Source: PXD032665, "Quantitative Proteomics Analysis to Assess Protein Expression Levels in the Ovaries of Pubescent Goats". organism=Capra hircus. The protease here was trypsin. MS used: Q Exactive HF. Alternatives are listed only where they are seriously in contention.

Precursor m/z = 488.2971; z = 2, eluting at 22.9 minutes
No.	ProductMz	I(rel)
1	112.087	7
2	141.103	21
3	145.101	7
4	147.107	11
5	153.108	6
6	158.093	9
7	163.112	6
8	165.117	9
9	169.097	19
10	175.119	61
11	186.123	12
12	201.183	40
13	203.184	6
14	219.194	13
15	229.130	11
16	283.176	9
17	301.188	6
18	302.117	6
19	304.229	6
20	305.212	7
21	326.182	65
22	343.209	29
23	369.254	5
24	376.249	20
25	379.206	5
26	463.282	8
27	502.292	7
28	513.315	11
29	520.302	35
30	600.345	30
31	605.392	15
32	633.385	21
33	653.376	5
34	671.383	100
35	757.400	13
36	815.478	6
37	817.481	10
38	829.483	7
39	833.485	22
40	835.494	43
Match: [+304.2054]-ASGIPAR [almost certain]
PTMs: an iTRAQ 8-plex tag on the N-terminus; Theoretical neutral mass: 974.5816 Da; Cleavages seen: 5 of 6; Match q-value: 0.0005; Observed mass: 974.580 Da; Order taken from the database: P5-A6
Fragment annotation:
mz,ion
175.12,y1+
343.21,y3+
513.32,y5+
600.35,y6+
376.25,b1+
463.28,b2+
520.30,b3+
633.39,b4+
158.09,y1-NH3+
229.13,y2-NH3+
326.18,y3-NH3+
502.29,b3-H2O+
605.39,a4+
141.10,int(PA-CO)
169.10,int(PA)
112.09,R-NH3 immonium
305.21,tag ion